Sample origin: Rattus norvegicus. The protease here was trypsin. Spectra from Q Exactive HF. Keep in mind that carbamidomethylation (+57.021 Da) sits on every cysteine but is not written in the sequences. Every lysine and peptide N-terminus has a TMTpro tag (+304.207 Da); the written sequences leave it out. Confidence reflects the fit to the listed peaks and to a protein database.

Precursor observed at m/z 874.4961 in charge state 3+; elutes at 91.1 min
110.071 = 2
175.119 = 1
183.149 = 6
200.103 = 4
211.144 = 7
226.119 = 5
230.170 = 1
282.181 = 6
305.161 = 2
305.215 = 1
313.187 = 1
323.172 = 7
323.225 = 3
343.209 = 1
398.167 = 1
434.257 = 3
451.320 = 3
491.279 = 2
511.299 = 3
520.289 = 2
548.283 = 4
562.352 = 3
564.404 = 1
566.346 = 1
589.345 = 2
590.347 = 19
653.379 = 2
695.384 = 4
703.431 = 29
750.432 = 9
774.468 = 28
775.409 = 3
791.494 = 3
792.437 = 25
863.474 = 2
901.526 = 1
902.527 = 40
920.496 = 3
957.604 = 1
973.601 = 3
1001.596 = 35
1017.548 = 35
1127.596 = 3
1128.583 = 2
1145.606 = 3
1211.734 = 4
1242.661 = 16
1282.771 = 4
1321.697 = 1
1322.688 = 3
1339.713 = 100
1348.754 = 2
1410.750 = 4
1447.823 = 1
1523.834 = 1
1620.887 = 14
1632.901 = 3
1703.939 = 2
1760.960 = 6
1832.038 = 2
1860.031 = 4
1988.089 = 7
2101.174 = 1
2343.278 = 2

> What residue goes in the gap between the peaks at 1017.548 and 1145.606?
The spacing comes out at 128.058. That corresponds to glutamine (Q), residue mass 128.059.

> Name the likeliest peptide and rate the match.
  EGVLAQVPLAPPQPGAPPSPAPAR - almost certain

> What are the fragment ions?
| m/z | ion |
|---|---|
| 175.119 | y1 |
| 183.149 | PL-CO internal |
| 200.103 | AQ internal |
| 211.144 | PL internal |
| 226.119 | PQ internal |
| 282.181 | PLA internal |
| 305.215 | whole tag |
| 313.187 | LAQ internal |
| 323.172 | PPQ internal |
| 343.209 | y3 |
| 434.257 | b1 |
| 491.279 | b2 |
| 511.299 | y5 |
| 548.283 | PPQPGA internal |
| 562.352 | a3 |
| 590.347 | b3 |
| 695.384 | y7 |
| 703.431 | b4 |
| 774.468 | b5 |
| 775.409 | y8-NH3 |
| 792.437 | y8 |
| 863.474 | y9 |
| 902.527 | b6 |
| 920.496 | y10 |
| 973.601 | a7 |
| 1001.596 | b7 |
| 1017.548 | y11 |
| 1127.596 | y12-H2O |
| 1128.583 | y12-NH3 |
| 1145.606 | y12 |
| 1211.734 | b9 |
| 1242.661 | y13 |
| 1282.771 | b10 |
| 1321.697 | y14-H2O |
| 1322.688 | y14-NH3 |
| 1339.713 | y14 |
| 1410.750 | y15 |
| 1523.834 | y16 |
| 1620.887 | y17 |

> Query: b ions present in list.
b1, b2, b3, b4, b5, b6, b7, b9 and b10.

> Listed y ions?
y1, y3, y5, y7, y8, y9, y10, y11, y12, y13, y14, y15, y16 and y17.

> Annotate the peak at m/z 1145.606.
m/z 1145.606 is due to y12, that is, the last 12 residues (QPGAPPSPAPAR), charge 1+.

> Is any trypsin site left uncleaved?
Zero missed sites.